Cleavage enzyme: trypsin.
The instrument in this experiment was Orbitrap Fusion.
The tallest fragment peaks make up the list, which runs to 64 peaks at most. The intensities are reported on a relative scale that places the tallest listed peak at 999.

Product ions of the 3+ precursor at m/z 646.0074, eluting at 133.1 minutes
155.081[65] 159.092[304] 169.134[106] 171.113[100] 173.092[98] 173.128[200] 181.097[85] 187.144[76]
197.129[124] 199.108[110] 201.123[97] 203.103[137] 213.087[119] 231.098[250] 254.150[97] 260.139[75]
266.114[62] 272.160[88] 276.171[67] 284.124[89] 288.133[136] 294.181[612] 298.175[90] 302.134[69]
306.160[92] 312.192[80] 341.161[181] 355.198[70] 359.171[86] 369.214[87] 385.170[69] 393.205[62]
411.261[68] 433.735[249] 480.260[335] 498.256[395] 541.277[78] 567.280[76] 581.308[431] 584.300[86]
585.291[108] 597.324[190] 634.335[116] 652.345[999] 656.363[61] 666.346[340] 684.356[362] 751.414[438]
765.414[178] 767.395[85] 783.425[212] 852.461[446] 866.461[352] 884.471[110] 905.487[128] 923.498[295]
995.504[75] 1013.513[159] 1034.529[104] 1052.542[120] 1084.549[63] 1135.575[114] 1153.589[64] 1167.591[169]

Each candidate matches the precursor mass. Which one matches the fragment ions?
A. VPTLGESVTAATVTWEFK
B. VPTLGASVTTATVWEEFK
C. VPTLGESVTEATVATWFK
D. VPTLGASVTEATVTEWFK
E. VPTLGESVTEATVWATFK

Option C.

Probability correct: 90%
Lower-ranked matches: PVTLGESVTEATVATWFK, 5%
Fragment ions, assuming the first:
y5: 652.345
y2: 294.181
y7: 852.461
y6: 751.414
y4: 581.308
internal PTLGE: 498.256
b7: 684.356
b9-H2O: 866.461
b7-H2O: 666.346
y3: 480.260
imm(W): 159.092
y8: 923.498
internal TE: 231.098
b8: 783.425
internal VT-CO: 173.128
b6: 597.324
internal ATW-H2O: 341.161
b8-H2O: 765.414
b12-H2O: 1167.591
b10: 1013.513
internal TE-CO: 203.103
internal TW: 288.133
y8-H2O: 905.487
b2: 197.129
y9: 1052.542
internal TE-H2O: 213.087
y5-H2O: 634.335
y10-H2O: 1135.575
b9: 884.471
internal PT: 199.108
internal PTLGES: 585.291
a2: 169.134
y9-H2O: 1034.529
internal LG: 171.113
internal AT: 173.092
internal VT: 201.123
internal TLG-H2O: 254.150
b3: 298.175
internal TEA-H2O: 284.124
internal TLG: 272.160
internal PTLG: 369.214
internal ATW: 359.171
internal PT-H2O: 181.097
internal PTL: 312.192
internal TW-CO: 260.139
b10-H2O: 995.504
internal TEA: 302.134
b4: 411.261
y2-H2O: 276.171
internal AT-H2O: 155.081
y10: 1153.589
b11: 1084.549
a7: 656.363